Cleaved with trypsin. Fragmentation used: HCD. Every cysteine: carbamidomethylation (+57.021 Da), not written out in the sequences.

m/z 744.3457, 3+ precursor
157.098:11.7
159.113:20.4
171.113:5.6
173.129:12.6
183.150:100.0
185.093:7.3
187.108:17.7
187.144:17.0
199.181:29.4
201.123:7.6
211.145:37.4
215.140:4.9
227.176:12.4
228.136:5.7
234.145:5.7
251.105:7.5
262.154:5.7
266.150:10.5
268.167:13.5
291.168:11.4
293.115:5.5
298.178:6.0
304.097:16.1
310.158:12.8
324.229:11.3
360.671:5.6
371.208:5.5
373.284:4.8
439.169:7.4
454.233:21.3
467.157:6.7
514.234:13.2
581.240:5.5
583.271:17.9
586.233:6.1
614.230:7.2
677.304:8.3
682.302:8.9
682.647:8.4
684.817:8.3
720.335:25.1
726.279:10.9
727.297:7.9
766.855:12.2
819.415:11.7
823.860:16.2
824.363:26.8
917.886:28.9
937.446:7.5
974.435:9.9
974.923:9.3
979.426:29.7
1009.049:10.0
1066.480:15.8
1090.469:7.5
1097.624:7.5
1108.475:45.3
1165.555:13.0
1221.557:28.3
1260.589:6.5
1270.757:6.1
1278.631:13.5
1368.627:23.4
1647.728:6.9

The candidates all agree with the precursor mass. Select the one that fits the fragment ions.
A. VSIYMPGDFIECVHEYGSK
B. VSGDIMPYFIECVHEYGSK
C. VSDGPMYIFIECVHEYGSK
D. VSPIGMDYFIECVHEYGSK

D

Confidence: very high, 99%
Peaks accounted for: 1108.475 -> y9+, 979.426 -> y8+, 917.886 -> y15++, 1221.557 -> y10+, 824.363 -> y13++ iso1, 720.335 -> y6+, 1368.627 -> y11+, 454.233 -> y4+, 159.113 -> a2+, 583.271 -> y5+, 187.108 -> b2+, 823.860 -> y13++, 304.097 -> int(GMD), 1066.480 -> y18++, 268.167 -> int(PIG), 514.234 -> int(PIGMD), 819.415 -> y7+, 291.168 -> y3+, 266.150 -> b3-H2O+, 974.435 -> y16++, 684.817 -> y11++, 1090.469 -> y9-H2O+, 467.157 -> int(GMDY), 298.178 -> int(SPI), 234.145 -> y2+, 360.671 -> y6++